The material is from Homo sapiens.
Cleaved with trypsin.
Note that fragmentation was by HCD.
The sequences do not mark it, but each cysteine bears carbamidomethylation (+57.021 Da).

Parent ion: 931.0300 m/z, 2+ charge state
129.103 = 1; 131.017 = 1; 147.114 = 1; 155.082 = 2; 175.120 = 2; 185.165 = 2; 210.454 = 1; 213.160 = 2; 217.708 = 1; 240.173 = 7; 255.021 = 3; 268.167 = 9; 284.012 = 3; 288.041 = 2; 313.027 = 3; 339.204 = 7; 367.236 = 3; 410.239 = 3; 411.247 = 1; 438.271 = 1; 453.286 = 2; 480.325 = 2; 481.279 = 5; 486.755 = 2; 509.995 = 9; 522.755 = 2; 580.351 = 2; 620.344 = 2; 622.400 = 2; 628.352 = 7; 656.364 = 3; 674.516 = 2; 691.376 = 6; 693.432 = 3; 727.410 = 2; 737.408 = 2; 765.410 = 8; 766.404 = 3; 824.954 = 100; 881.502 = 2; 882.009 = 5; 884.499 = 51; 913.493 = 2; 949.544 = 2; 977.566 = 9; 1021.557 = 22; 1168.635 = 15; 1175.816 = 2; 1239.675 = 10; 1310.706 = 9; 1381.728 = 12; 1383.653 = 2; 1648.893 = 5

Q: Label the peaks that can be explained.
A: 175.12 (y1 +R), 884.50 (y10), 1021.56 (y11 +H), 1168.64 (y12 +F), 1239.68 (y13 +A), 620.34 (y13^2+), 1310.71 (y14 +A), 1381.73 (y15 +A), 691.38 (y15^2+), 1648.89 (y18 +PGI), 824.95 (y18^2+), 881.50 (y19^2+ +L), 213.16 (b2 +VL), 367.24 (b4 +PG), 480.33 (b5 +I), 622.40 (b7 +AA), 693.43 (b8 +A), 977.57 (b10 +FH), 185.17 (a2), 155.08 (int PG), 268.17 (int LPG), 339.20 (int PGIA), 481.28 (int PGIAAA), 882.01 (y19^2+ M+1)

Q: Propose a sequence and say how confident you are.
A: VLPGIAAAFHPGLAAAASAR
P(correct): 0.99